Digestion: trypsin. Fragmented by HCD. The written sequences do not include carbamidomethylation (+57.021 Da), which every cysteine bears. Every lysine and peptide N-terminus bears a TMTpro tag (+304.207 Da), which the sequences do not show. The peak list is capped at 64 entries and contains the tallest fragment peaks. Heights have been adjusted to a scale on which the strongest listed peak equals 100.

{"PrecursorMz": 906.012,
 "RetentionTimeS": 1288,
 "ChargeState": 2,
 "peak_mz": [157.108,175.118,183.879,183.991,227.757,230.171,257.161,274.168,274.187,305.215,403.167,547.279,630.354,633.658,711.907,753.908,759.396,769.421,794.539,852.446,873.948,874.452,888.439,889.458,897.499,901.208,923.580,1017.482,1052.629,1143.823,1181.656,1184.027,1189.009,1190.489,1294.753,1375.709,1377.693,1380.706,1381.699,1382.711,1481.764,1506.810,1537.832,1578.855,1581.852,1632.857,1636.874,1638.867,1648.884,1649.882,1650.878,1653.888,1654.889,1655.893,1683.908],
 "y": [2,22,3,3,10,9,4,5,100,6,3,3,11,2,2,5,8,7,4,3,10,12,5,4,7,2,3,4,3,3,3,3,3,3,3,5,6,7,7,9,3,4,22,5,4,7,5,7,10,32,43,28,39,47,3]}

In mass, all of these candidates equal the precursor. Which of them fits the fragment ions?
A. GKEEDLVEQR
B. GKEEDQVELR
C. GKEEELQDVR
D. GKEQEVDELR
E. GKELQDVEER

C, peptide GKEEELQDVR.

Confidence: 0.99
Identified fragments: 157.108 y1-H2O; 175.118 y1; 257.161 y2-NH3; 274.187 y2; 305.215 intact tag; 630.354 y5; 711.907 b7++; 759.396 y6; 769.421 b8++; 794.539 b2; 888.439 y7; 897.499 precursor-NH3++; 923.580 b3; 1017.482 y8; 1052.629 b4; 1181.656 b5; 1294.753 b6; 1537.832 b8